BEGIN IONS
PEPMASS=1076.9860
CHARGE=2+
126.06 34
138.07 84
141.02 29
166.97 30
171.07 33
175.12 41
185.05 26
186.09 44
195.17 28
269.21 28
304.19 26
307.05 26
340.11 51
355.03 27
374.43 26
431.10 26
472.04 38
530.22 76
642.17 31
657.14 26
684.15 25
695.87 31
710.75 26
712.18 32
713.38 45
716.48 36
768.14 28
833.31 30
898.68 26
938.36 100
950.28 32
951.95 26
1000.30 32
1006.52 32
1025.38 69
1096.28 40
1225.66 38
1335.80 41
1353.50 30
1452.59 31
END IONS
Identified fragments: 175.12 -> y1, 304.19 -> y2, 530.22 -> y4, 684.15 -> b7-H2O, 712.18 -> y6-H3PO4, 938.36 -> y8-H3PO4, 1025.38 -> y9-H3PO4, 1225.66 -> y11-H3PO4, 1353.50 -> y12-H3PO4, 1452.59 -> y13-H3PO4
Candidate: ETASTLVQEASPELS[Phospho]PEER 98%
Modifications: phosphorylation on S15
Formula: C86H142N23O39P
Calculated mass: 2151.9573 Da
Species: Mus musculus
Neutral mass: 2151.957 Da
Residues whose order the peaks leave open: E1-S15, P16-E17

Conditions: Sample origin: Mus musculus. Cell lysates in-gel digested with trypsin or in-solution digested with sequential TiO2/Fe-NTA phosphopeptide enrichment (n=3 per group); nanoLC-ESI-MS/MS positive mode on Orbitrap Fusion Lumos; Mascot/Scaffold search, Progenesis label-free quantification. Sample details: material: endothelial cells; extract: phosphopeptide enrichment, Fe-NTA. What were the spectra measured on? Orbitrap Fusion Lumos. MS2 resolution: low (0.5 m/z tolerance).